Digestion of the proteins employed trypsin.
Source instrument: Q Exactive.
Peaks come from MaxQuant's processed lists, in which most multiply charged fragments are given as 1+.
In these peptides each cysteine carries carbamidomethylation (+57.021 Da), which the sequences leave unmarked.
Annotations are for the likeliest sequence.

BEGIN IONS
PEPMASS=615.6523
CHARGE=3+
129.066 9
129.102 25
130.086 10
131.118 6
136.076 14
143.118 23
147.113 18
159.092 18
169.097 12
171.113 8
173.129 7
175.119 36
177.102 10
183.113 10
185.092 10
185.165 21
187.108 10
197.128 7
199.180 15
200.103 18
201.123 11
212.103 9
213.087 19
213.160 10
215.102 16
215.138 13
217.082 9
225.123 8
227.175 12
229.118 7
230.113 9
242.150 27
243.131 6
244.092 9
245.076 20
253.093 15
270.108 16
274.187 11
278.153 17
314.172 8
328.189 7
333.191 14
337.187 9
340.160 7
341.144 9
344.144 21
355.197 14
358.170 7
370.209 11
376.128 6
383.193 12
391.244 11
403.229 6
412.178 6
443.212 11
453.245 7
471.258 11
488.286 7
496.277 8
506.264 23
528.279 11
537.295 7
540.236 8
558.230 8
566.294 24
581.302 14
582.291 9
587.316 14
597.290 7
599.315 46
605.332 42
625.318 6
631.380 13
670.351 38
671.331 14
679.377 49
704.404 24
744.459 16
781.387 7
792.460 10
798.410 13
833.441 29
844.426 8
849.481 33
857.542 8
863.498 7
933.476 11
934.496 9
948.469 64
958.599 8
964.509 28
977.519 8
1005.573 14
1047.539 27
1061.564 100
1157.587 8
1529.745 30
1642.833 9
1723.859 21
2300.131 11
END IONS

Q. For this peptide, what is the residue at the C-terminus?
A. Lysine (K).

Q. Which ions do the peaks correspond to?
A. 147.113 is y1 +K; 278.153 is y2 +M; 506.264 is y4 +DI; 605.332 is y5 +V; 704.404 is y6 +V; 833.441 is y7 +E; 948.469 is y8 +D; 1047.539 is y9 +V; 242.150 is b2 +LQ; 370.209 is b3 +Q; 471.258 is b4 +T; 599.315 is b5 +Q; 670.351 is b6 +A; 798.410 is b7 +Q; 129.102 is y1-H2O; 130.086 is y1-NH3; 587.316 is y5-H2O; 1157.587 is y10-H2O; 225.123 is b2-NH3; 453.245 is b4-H2O; 581.302 is b5-H2O; 582.291 is b5-NH3; 781.387 is b7-NH3; 314.172 is internal VVD; 328.189 is internal EVV; 340.160 is internal QQT-H2O; 344.144 is internal VDE; 358.170 is internal QQT; 443.212 is internal VDEV

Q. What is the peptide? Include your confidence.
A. LQQTQAQVDEVVDIMK (high, 99%)

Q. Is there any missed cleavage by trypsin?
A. The peptide contains none.